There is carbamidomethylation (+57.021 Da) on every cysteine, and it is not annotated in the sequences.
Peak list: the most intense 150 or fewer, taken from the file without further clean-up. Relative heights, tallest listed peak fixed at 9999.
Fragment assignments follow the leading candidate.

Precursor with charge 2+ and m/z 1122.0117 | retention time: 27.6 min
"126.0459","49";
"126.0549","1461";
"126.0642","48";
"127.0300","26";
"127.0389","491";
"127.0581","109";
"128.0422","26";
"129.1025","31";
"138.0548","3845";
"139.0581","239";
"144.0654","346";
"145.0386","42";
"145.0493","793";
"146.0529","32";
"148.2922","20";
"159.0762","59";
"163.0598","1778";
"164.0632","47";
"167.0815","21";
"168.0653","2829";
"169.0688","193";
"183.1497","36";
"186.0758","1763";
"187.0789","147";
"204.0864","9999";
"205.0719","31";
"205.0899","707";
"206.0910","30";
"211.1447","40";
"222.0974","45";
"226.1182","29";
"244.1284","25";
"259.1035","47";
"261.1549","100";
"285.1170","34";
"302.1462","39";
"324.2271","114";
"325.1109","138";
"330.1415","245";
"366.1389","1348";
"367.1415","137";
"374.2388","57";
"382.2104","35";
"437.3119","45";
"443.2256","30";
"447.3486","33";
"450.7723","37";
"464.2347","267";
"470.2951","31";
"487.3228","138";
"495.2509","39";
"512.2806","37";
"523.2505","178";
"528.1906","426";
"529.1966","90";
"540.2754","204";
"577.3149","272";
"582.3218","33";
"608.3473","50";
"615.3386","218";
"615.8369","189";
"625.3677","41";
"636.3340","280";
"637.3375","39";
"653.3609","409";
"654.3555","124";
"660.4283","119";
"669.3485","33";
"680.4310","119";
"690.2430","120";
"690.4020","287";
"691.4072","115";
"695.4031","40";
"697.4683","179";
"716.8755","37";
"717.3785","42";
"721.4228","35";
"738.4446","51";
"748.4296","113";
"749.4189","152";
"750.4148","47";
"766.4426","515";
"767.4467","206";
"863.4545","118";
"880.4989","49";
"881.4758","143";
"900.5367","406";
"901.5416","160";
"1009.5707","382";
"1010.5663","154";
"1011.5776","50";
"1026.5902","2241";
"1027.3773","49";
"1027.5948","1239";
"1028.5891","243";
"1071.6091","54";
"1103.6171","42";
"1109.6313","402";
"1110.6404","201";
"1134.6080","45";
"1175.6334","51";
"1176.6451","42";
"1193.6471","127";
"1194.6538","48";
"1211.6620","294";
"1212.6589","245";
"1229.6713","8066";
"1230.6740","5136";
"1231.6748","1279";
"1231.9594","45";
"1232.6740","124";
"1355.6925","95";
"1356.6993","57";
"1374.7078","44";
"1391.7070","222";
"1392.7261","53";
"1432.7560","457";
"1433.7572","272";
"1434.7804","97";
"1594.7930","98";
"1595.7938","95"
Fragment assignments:
y4 487.3228
y6 697.4683
b4 330.1415
b6 540.2754
b7 653.3609
b8 766.4426
y1-18 129.1025
y6-17 680.4310
b6-17 523.2505
b7-17 636.3340
b8-18 748.4296
b8-17 749.4189
b9-17 863.4545
a4 302.1462
a6 512.2806
a7 625.3677
a8 738.4446
HexNAc fragment oxonium 138.0548
HexNAc fragment oxonium 144.0654
HexNAc-2H2O oxonium 168.0653
HexNAc-H2O oxonium 186.0758
HexNAc oxonium 204.0864
HexHexNAc oxonium 366.1389
Hex2HexNAc oxonium 528.1906
Y1^2 615.3386
Y0 1026.5902
Y1 1229.6713
Y2 1432.7560
internal PI-28 183.1497
internal PI 211.1447
internal SGN 259.1035
internal PIL 324.2271
internal GNPI 382.2104
internal PILL 437.3119
HexNAc fragment oxonium iso1 139.0581
HexNAc-2H2O oxonium iso1 169.0688
HexNAc-H2O oxonium iso1 187.0789
HexNAc oxonium iso1 205.0899
HexNAc oxonium iso2 206.0910
HexHexNAc oxonium iso1 367.1415
Hex2HexNAc oxonium iso1 529.1966
Y1^2 iso1 615.8369
b7-17 iso1 637.3375
b8 iso1 767.4467
Y0 iso1 1027.5948
Y0 iso2 1028.5891
Y1 iso1 1230.6740
Y1 iso2 1231.6748
Y1 iso3 1232.6740
Y2 iso1 1433.7572
Rank 1: ASGNPILLN[+1216.4229]K (probable)
Modifications: an N-glycan of composition HexNAc2Hex5 on N9 | Theoretical neutral mass: 2242.0098 Da | Error: -0.4 ppm | Share of listed intensity explained: 80% | Backbone bonds with an ion: 4 of 9 | Measured neutral mass: 2242.009 Da | Order not shown by the fragments: A1-N4, P5-I6, N9-K10

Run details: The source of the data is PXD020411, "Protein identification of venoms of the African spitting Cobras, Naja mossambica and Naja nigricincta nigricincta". Species listed for the study: Naja mossambica and Naja nigricincta nigricincta. Sample conditions: material: venom; extract: unstained SDS-PAGE, in-gel trypsin digestion; method: DDA re-run with precursor exclusion list. Digestion: trypsin.